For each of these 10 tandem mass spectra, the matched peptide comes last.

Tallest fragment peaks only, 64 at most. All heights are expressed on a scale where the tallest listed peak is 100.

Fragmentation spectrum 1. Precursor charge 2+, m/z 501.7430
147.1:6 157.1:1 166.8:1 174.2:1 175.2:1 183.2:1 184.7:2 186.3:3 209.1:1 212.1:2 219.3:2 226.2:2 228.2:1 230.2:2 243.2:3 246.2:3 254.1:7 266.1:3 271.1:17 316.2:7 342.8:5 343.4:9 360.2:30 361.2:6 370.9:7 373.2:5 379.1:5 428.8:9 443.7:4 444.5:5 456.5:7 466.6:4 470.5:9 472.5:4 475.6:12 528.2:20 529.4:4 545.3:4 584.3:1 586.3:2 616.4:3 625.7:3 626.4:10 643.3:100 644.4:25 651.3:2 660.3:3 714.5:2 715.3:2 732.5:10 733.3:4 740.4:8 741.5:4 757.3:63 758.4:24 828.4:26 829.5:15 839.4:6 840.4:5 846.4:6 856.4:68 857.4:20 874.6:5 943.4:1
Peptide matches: {"RNPC[+57.0215]DNVK": "99%"}
Bond coverage: 6 of 7
Measured neutral mass: 1001.471 Da
Matched peaks: 147.1 y1 +K, 246.2 y2 +V, 360.2 y3 +N, 732.5 y6 +PC[+57.0215]D, 846.4 y7 +N, 271.1 b2 +RN, 528.2 b4 +PC[+57.0215], 643.3 b5 +D, 757.3 b6 +N, 856.4 b7 +V, 428.8 b7^2, 228.2 y2-H2O, 254.1 b2-NH3, 839.4 b7-NH3, 243.2 a2, 828.4 y7-H2O or a7, 361.2 y3 iso1, 529.4 b4 iso1, 644.4 b5 iso1, 733.3 y6 iso1, 758.4 b6 iso1, 857.4 b7 iso1

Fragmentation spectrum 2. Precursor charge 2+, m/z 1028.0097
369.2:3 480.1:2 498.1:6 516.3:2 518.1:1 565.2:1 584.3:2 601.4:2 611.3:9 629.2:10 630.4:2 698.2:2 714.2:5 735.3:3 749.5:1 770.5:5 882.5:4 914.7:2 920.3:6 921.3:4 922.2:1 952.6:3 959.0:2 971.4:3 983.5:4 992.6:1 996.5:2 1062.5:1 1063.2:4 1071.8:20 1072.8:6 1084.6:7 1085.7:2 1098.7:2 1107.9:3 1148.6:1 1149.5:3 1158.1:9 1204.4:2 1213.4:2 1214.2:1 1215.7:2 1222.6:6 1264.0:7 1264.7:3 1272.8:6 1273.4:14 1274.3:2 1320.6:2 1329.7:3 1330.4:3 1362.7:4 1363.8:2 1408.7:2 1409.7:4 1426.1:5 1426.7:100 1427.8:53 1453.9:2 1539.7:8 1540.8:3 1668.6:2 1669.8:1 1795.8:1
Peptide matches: {"ESGLEIPNMTTFM[+15.9949]QSLIK": "99%"}
Bond coverage: 8 of 17
Measured neutral mass: 2054.005 Da
Matched peaks: 735.3 y6, 882.5 y7 +F, 983.5 y8 +T, 1084.6 y9 +T, 1215.7 y10 +M, 1329.7 y11 +N, 1426.7 y12 +P, 1539.7 y13 +I, 770.5 y13^2, 629.2 b6, 971.4 b9 +PNM, 1320.6 b12 +TTF, 1408.7 y12-H2O, 1409.7 y12-NH3, 369.2 b4-H2O, 498.1 b5-H2O, 611.3 b6-H2O, 601.4 a6, 698.2 a7, 630.4 b6 iso1, 1085.7 y9 iso1, 1427.8 y12 iso1, 1540.8 y13 iso1

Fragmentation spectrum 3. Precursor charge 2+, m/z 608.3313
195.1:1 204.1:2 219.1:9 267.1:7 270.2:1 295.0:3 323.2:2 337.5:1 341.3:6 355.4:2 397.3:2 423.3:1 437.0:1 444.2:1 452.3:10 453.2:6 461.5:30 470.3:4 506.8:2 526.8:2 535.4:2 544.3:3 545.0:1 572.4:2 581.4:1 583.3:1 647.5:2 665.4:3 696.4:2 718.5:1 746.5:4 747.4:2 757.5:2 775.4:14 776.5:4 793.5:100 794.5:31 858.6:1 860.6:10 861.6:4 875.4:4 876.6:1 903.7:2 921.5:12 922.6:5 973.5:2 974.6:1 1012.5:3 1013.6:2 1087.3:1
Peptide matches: {"YMKPLIEHGK": "99%"}
Bond coverage: 5 of 9
Measured neutral mass: 1214.648 Da
Matched peaks: 204.1 y2 +GK, 341.3 y3 +H, 470.3 y4 +E, 793.5 y7 +PLI, 921.5 y8 +K, 461.5 y8^2, 295.0 b2 +YM, 746.5 b6, 875.4 b7 +E, 1012.5 b8 +H, 775.4 y7-H2O, 267.1 a2, 452.3 y4-H2O or y8-H2O^2, 747.4 b6 iso1, 794.5 y7 iso1, 876.6 b7 iso1, 922.6 y8 iso1, 1013.6 b8 iso1

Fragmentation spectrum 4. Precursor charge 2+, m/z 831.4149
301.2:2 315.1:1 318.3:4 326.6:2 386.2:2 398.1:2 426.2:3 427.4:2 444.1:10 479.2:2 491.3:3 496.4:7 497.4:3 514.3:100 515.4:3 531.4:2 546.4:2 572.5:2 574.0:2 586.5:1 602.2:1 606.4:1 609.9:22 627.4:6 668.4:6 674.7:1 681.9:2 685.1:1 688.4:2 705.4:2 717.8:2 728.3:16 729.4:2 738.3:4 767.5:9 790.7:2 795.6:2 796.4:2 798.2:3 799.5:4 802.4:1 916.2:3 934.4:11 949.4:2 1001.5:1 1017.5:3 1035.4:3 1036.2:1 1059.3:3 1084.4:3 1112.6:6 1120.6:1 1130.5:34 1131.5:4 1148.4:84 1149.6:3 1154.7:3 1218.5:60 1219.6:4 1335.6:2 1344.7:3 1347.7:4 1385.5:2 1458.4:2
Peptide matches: {"DAGAEPM[+15.9949]FVTIPVNGK": "99%"}
Bond coverage: 7 of 15
Measured neutral mass: 1660.815 Da
Matched peaks: 318.3 y3 +NGK, 514.3 y5 +PV, 627.4 y6 +I, 728.3 y7 +T, 1218.5 y11, 609.9 y11^2, 1347.7 y12 +E, 738.3 y14^2 +GA, 315.1 b4, 444.1 b5 +E, 934.4 b9, 1035.4 b10 +T, 1148.4 b11 +I, 1344.7 b13 +PV, 496.4 y5-H2O, 426.2 b5-H2O, 1017.5 b10-H2O, 1130.5 b11-H2O, 515.4 y5 iso1, 729.4 y7 iso1, 1036.2 b10 iso1, 1131.5 b11-H2O iso1, 1149.6 b11 iso1, 1219.6 y11 iso1

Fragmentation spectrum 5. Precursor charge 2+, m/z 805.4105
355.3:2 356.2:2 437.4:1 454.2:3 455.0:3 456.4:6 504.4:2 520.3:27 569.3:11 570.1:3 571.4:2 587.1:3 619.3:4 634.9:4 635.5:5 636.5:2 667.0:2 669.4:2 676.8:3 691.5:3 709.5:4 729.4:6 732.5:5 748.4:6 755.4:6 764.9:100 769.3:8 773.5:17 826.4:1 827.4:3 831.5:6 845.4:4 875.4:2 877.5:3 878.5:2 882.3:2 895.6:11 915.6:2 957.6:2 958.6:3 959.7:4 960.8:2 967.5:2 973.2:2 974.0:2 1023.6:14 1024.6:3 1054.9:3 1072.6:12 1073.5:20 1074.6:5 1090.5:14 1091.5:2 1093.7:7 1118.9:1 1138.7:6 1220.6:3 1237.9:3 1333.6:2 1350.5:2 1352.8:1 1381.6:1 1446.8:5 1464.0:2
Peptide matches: {"QEDVDKFLDM[+15.9949]IIK": "99%"}
Bond coverage: 7 of 12
Measured neutral mass: 1608.806 Da
Matched peaks: 520.3 y4, 748.4 y6 +LD, 895.6 y7 +F, 1023.6 y8 +K, 1138.7 y9 +D, 676.8 y11^2 +DV, 587.1 b5, 1090.5 b9, 1350.5 b11 +M[+15.9949]I, 877.5 y7-H2O, 454.2 b4-H2O, 569.3 b5-H2O, 845.4 b7-NH3, 958.6 b8-NH3, 1072.6 b9-H2O, 1073.5 b9-NH3, 1333.6 b11-NH3, 1446.8 b12-NH3, 1024.6 y8 iso1, 1074.6 b9-NH3 iso1, 1091.5 b9 iso1

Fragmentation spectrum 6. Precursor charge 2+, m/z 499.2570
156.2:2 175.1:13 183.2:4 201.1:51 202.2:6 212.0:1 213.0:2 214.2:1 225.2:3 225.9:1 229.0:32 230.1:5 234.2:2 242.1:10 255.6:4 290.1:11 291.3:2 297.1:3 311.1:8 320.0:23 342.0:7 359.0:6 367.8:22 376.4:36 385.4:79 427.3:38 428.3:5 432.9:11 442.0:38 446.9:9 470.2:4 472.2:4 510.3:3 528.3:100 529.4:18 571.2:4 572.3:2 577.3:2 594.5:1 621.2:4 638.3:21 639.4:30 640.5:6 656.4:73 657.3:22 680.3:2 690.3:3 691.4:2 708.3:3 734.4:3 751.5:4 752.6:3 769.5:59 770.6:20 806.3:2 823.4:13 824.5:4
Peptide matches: {"DILQTHDR": "99%"}
Bond coverage: 7 of 7
Measured neutral mass: 996.499 Da
Matched peaks: 175.1 y1 +R, 290.1 y2 +D, 427.3 y3 +H, 528.3 y4 +T, 656.4 y5 +Q, 769.5 y6 +L, 385.4 y6^2, 442.0 y7^2 +I, 229.0 b2 +DI, 470.2 b4 +LQ, 571.2 b5 +T, 708.3 b6 +H, 823.4 b7 +D, 510.3 y4-H2O, 638.3 y5-H2O, 751.5 y6-H2O, 432.9 y7-H2O^2, 690.3 b6-H2O, 201.1 a2, 428.3 y3 iso1, 529.4 y4 iso1, 572.3 b5 iso1, 657.3 y5 iso1, 770.6 y6 iso1, 824.5 b7 iso1

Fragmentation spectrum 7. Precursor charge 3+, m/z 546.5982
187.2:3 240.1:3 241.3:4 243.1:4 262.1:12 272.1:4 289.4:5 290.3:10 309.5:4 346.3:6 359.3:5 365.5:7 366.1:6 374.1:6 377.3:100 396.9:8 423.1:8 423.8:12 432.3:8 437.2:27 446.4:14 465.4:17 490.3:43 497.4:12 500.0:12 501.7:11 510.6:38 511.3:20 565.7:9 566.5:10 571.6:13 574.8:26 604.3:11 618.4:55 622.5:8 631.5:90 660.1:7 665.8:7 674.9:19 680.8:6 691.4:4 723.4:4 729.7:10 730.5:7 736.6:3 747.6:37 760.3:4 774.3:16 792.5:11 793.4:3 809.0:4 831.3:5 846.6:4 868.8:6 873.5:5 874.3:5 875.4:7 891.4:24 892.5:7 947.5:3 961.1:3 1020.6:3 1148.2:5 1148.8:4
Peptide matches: {"LQTM[+15.9949]NSTVEQLSDR": "99%"}
Bond coverage: 7 of 13
Measured neutral mass: 1636.773 Da
Matched peaks: 290.3 y2 +DR, 377.3 y3 +S, 618.4 y5 +QL, 747.6 y6 +E, 846.6 y7 +V, 423.8 y7^2, 947.5 y8 +T, 604.3 b5, 691.4 b6 +S, 792.5 b7 +T, 396.9 b7^2, 891.4 b8 +V, 446.4 b8^2, 1020.6 b9 +E, 510.6 b9^2, 631.5 b11^2 +QL, 674.9 b12^2 +S, 272.1 y2-H2O, 359.3 y3-H2O, 465.4 y8-H2O^2, 774.3 b7-H2O, 873.5 b8-H2O, 501.7 b9-H2O^2, 622.5 b11-H2O^2, 490.3 y4 or b4, 565.7 b10-H2O^2 or y10-H2O^2, 574.8 b10^2 or y10^2, 793.4 b7 iso1, 892.5 b8 iso1

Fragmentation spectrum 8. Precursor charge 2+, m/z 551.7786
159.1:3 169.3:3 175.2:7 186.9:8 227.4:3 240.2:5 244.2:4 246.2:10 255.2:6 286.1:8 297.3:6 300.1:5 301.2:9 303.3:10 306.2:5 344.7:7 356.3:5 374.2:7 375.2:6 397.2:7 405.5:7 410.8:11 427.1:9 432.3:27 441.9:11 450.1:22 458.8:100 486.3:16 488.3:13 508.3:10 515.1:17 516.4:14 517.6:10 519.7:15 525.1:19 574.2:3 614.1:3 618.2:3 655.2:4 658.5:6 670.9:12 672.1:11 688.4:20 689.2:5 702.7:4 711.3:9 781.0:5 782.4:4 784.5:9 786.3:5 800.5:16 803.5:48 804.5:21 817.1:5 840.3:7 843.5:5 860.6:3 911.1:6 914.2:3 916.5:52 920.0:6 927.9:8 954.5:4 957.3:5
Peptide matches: {"SVLDQQEQR": "99%"}
Bond coverage: 7 of 8
Measured neutral mass: 1101.543 Da
Matched peaks: 175.2 y1 +R, 303.3 y2 +Q, 432.3 y3 +E, 688.4 y5 +QQ, 344.7 y5^2, 803.5 y6 +D, 916.5 y7 +L, 458.8 y7^2, 508.3 y8^2 +V, 800.5 b7, 169.3 b2-H2O, 397.2 b4-H2O, 782.4 b7-H2O, 689.2 y5 iso1, 804.5 y6 iso1

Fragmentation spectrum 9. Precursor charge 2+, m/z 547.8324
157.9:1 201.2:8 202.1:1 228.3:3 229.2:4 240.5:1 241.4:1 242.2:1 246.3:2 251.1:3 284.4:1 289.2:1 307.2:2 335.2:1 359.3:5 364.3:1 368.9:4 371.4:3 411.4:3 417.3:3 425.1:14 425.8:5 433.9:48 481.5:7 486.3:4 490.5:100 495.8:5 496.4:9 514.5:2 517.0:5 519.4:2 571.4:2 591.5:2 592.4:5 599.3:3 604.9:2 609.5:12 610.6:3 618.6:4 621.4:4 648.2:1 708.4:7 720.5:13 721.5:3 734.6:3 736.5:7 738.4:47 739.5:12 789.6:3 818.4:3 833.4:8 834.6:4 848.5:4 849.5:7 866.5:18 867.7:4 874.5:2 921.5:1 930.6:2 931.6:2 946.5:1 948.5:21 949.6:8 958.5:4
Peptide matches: {"DIKELHLVK": "99%"}
Bond coverage: 8 of 8
Measured neutral mass: 1093.650 Da
Matched peaks: 246.3 y2 +VK, 359.3 y3 +L, 496.4 y4 +H, 609.5 y5 +L, 738.4 y6 +E, 866.5 y7 +K, 433.9 y7^2, 490.5 y8^2 +I, 486.3 b4, 599.3 b5 +L, 736.5 b6 +H, 849.5 b7 +L, 948.5 b8 +V, 228.3 y2-H2O, 592.4 y5-NH3, 720.5 y6-H2O, 848.5 y7-H2O, 931.6 b8-NH3, 201.2 a2, 708.4 a6, 610.6 y5 iso1, 739.5 y6 iso1, 867.7 y7 iso1, 949.6 b8 iso1

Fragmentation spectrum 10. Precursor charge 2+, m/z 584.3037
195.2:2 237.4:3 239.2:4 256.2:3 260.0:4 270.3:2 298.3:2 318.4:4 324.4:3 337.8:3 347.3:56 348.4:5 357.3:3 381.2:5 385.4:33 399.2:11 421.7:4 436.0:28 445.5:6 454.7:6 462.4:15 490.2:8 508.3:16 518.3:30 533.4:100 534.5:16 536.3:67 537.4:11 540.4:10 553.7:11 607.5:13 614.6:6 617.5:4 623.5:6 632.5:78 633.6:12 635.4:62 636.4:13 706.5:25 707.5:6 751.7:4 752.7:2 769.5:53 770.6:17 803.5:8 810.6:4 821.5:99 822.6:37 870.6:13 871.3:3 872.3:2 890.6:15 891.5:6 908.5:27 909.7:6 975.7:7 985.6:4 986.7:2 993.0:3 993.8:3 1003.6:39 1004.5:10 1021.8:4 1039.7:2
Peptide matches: {"[-17.0265]-QSVTHVADSIK": "99%"}
Bond coverage: 7 of 10
Measured neutral mass: 1166.593 Da
Matched peaks: 347.3 y3 +SIK, 462.4 y4 +D, 533.4 y5 +A, 632.5 y6 +V, 769.5 y7 +H, 385.4 y7^2, 870.6 y8 +T, 436.0 y8^2, 298.3 b3 +[-17.0265]-QSV, 399.2 b4 +T, 536.3 b5 +H, 635.4 b6 +V, 706.5 b7 +A, 821.5 b8 +D, 908.5 b9 +S, 1039.7 y10-NH3, 381.2 b4-H2O, 518.3 b5-H2O, 617.5 b6-H2O, 803.5 b8-H2O, 890.6 b9-H2O, 1003.6 b10-H2O, 270.3 a3, 508.3 a5, 534.5 y5 iso1, 537.4 b5 iso1, 633.6 y6 iso1, 636.4 b6 iso1, 707.5 b7 iso1, 770.6 y7 iso1, 822.6 b8 iso1, 909.7 b9 iso1

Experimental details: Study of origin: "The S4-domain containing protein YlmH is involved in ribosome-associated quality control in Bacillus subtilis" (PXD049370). The sample analysed here came from Bacillus subtilis subsp. subtilis str. 168. Protein digestion was performed with trypsin. Spectra were acquired on Q Exactive Plus. Fragment tolerance: 0.5 m/z.